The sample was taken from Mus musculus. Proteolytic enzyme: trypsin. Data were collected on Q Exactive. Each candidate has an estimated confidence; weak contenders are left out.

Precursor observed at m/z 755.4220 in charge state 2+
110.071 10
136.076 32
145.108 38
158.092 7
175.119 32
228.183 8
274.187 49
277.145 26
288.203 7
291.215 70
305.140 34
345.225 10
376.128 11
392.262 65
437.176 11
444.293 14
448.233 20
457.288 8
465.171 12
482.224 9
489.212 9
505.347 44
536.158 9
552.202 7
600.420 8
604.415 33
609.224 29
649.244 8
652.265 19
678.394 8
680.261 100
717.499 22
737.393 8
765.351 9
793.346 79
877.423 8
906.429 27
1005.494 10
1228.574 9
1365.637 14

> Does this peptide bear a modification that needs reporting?
Yes, it is modified: an iTRAQ 4-plex tag on the N-terminus, carbamidomethylation on C1, carbamidomethylation on C2 and an iTRAQ 4-plex tag on K11.

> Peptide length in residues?
Length: 11 residues.

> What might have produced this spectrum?
1. [+144.1021]-C[+57.0215]C[+57.0215]SGAIIVLTK[+144.1021] - 0.99

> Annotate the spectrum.
145.108  whole tag
274.187  y1-NH3
277.145  a1
291.215  y1
305.140  b1
376.128  int. C[+57.0215]SGA
392.262  y2
437.176  a2
465.171  b2
505.347  y3
552.202  b3
604.415  y4
609.224  b4
652.265  a5
680.261  b5
717.499  y5
765.351  a6
793.346  b6
906.429  b7
1005.494  b8

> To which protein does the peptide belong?
Pyruvate kinase PKM (Pkm, P52480), residues 423 to 433.

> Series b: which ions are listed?
b1, b2, b3, b4, b5, b6, b7 and b8.